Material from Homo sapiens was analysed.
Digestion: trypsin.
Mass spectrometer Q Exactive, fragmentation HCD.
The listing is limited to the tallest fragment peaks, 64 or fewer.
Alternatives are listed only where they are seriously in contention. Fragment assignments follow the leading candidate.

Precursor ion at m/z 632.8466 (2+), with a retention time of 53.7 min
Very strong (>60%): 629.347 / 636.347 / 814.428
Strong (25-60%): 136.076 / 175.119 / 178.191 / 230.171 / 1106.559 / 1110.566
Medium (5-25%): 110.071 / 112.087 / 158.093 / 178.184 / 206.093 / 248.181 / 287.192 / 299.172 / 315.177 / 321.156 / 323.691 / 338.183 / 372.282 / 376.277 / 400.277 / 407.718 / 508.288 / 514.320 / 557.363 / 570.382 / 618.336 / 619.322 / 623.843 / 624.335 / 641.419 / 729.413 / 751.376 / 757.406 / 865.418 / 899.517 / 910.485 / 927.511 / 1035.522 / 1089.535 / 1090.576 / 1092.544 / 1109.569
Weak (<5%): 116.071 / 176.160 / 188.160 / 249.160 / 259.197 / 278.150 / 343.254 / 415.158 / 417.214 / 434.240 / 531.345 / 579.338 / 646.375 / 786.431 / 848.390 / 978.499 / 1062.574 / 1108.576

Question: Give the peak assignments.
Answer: 636.35 is y5+, 629.35 is b4+, 814.43 is b6+, 175.12 is y1+, 230.17 is intact tag, 136.08 is Y immonium, 899.52 is a7+, 321.16 is y2-NH3+, 927.51 is b7+, 400.28 is b2+, 619.32 is y5-NH3+, 514.32 is b3+, 287.19 is b1+, 757.41 is b5+, 158.09 is y1-NH3+, 372.28 is a2+, 865.42 is y7+, 508.29 is y4+, 338.18 is y2+, 299.17 is internal QGL, 729.41 is a5+, 624.34 is parent-NH3++, 751.38 is y6+, 1090.58 is b8+, 112.09 is R-NH3 immonium, 910.49 is b7-NH3+, 623.84 is parent-H2O++, 786.43 is a6+, 434.24 is y3-NH3+, 259.20 is a1+, 415.16 is internal NDQG, 1062.57 is a8+, 978.50 is y8+, 848.39 is y7-NH3+

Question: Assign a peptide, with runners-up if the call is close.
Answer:
1. (tmt)-GINDQGLYR (0.99)